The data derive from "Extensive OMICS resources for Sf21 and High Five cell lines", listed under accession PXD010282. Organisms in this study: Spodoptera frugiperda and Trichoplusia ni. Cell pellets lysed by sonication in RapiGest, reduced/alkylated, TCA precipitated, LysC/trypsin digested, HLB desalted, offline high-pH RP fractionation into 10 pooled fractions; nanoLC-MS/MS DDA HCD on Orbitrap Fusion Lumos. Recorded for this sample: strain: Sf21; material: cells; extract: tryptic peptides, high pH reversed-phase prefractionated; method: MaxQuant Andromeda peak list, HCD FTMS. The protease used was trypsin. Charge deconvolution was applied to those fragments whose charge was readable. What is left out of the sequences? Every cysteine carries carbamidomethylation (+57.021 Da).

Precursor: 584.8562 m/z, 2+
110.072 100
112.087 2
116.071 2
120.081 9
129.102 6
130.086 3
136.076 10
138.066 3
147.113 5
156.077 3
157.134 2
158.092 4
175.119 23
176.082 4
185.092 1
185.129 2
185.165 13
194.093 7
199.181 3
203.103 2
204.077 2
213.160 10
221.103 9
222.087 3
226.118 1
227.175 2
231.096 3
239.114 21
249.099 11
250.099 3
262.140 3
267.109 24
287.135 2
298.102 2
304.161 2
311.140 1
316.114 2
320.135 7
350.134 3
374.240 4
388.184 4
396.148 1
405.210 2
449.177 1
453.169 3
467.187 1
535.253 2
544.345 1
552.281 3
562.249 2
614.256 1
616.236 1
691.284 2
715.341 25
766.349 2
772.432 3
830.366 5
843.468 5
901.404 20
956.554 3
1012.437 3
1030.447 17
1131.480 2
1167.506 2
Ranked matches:
1. VLIANNGIGAVK, 90%
Molecular formula: C52H93N15O15 | Mass error: +0.2 ppm | Cleavages seen: 6 of 11 | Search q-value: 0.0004 | Measured neutral mass: 1167.698 Da
Fragment ions: 129.102: y1-H2O, 130.086: y1-NH3, 147.113: y1, 185.165: a2, 213.160: b2, 374.240: y4, 544.345: y6, 772.432: y8, 843.468: y9, 956.554: y10